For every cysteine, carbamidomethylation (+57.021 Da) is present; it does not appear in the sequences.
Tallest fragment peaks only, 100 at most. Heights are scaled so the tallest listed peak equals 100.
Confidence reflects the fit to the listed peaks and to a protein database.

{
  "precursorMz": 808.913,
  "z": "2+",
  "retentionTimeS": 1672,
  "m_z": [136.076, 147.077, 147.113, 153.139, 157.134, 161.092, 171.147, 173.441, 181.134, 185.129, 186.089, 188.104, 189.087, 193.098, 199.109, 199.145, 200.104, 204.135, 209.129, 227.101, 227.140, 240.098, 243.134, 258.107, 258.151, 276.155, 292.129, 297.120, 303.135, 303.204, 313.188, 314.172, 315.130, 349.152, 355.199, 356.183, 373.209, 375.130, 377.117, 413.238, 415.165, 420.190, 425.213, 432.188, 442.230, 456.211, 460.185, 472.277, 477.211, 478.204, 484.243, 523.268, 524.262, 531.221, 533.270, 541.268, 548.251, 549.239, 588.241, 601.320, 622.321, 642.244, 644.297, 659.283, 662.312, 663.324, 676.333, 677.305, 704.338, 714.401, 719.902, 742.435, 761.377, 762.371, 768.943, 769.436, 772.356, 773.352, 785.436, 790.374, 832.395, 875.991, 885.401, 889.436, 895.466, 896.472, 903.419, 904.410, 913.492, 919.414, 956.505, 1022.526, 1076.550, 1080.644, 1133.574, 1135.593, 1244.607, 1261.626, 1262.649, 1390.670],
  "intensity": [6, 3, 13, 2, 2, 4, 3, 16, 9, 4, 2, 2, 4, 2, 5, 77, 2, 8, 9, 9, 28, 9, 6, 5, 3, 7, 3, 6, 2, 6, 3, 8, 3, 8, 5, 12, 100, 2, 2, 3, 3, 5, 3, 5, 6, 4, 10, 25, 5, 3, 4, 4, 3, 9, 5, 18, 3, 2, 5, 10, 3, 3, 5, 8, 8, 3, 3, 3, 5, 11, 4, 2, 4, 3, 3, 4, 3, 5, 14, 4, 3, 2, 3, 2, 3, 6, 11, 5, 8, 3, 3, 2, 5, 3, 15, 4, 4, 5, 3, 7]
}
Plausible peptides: {"[Acetyl]-AIEQGYQALEVPEK": "85%"}
Modifications: acetylation on the N-terminus; Calculated monoisotopic mass: 1615.8094 Da; Neutral mass: 1615.811 Da; Order taken from the database: A1-I2
Peak annotations:
- imm Y, 136.076
- y1, 147.113
- internal AL-CO, 157.134
- internal AL, 185.129
- internal QG, 186.089
- internal PE-CO, 199.109
- a2, 199.145
- internal QA, 200.104
- b2-H2O, 209.129
- internal PE, 227.101
- b2, 227.140
- internal EQ-H2O, 240.098
- internal IE, 243.134
- internal EQ, 258.107
- y2, 276.155
- internal YQ, 292.129
- internal EQG-H2O, 297.120
- internal QAL, 313.188
- internal ALE, 314.172
- internal EQG, 315.130
- internal QGY, 349.152
- y3-H2O, 355.199
- b3, 356.183
- y3, 373.209
- internal ALEV, 413.238
- internal GYQA, 420.190
- internal QALE, 442.230
- y4, 472.277
- internal QGYQ, 477.211
- b4, 484.243
- b5, 541.268
- y5, 601.320
- y11-H2O²⁺, 622.321
- a6, 676.333
- b6, 704.338
- y6, 714.401
- y7, 785.436
- b7, 832.395
- b8-H2O, 885.401
- y8-NH3, 896.472
- b8, 903.419
- y8, 913.492
- y9, 1076.550
- y10, 1133.574
- b11, 1244.607
- y11, 1261.626
- y12, 1390.670

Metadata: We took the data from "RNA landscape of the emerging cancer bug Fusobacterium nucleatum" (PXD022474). Species: Fusobacterium nucleatum subsp. nucleatum ATCC 23726. Recorded for this sample: strain: ATCC 23726. For digestion, trypsin was used. Which instrument and fragmentation? Orbitrap Fusion and HCD.